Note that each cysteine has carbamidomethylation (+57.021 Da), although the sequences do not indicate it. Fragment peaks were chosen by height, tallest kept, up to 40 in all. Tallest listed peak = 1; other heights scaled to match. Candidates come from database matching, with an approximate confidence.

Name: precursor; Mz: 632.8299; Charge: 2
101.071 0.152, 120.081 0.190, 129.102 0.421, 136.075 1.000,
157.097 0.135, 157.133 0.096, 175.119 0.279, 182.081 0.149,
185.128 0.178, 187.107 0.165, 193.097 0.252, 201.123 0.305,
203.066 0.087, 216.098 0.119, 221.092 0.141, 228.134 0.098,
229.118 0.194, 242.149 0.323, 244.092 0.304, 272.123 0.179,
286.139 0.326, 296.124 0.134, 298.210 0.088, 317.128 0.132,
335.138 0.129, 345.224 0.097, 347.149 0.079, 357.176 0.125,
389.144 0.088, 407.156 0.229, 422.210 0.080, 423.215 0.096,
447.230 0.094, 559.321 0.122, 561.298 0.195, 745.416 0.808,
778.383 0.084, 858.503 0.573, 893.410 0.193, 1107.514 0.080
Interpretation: YN(+0.98)QILASEGIR
Match confidence: secure
Monoisotopic mass: 1263.6459 Da; Explained intensity: 43%; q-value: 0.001
Fragment matches:
immonium Q	101.071
immonium Y	136.075
y1	175.119
internal ILA	298.210
y3	345.224
internal N(+0.98)QI	357.176
b3-H2O	389.144
b3	407.156
y5	561.298
y7	745.416
y8	858.503

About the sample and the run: The sample comes from Phormidium sp. OSCR. Sample details: material: cell pellet; treatment: 13C-bicarbonate (2% 13C); setting: stirred photobioreactor, 16:8 h light:dark. Proteins were proteolysed with trypsin. Tandem mass spectra were obtained on Q Exactive by means of HCD fragmentation.